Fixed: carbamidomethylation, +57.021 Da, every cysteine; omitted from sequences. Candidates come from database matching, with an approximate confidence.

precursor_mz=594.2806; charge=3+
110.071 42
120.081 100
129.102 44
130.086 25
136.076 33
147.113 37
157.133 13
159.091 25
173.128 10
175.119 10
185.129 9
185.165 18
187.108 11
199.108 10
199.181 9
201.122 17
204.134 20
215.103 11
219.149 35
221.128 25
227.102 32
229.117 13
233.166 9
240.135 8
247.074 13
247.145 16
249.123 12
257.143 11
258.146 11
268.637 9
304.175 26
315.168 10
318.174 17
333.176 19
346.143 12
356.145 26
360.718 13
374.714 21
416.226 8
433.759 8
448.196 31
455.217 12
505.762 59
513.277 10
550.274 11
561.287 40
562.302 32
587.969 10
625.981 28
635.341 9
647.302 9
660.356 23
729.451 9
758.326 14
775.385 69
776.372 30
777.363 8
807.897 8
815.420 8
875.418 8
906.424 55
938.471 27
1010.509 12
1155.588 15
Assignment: FVSSPEEVMDVIDEGK
Probability correct: 99%
Mods: none; Formula: C77H121N17O29S; Calculated monoisotopic mass: 1779.8237 Da; Bonds covered: 9 of 15; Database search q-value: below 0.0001; Measured neutral mass: 1779.820 Da; Order taken from the database: F1-V2, S3-E6, E7-V8, I12-D13
Fragment ions:
ion	m/z
F immonium	120.081
y1-H2O	129.102
y1-NH3	130.086
y1	147.113
y2-NH3	187.108
y2	204.134
a2	219.149
b2	247.145
y3-H2O	315.168
y3	333.176
VMD internal	346.143
PEE internal	356.145
PEEV internal	455.217
y5	561.287
b6	647.302
y6	660.356
y7	775.385
b8	875.418
y8	906.424

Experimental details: The study covers Homo sapiens and Mus musculus. Recorded for this sample: strain: C57BL/6; material: cerebellum; genotype: wild type; extract: whole tissue lysate (8 M urea); method: Orbitrap Exploris 480. enzyme=trypsin. Precursors were fragmented using HCD.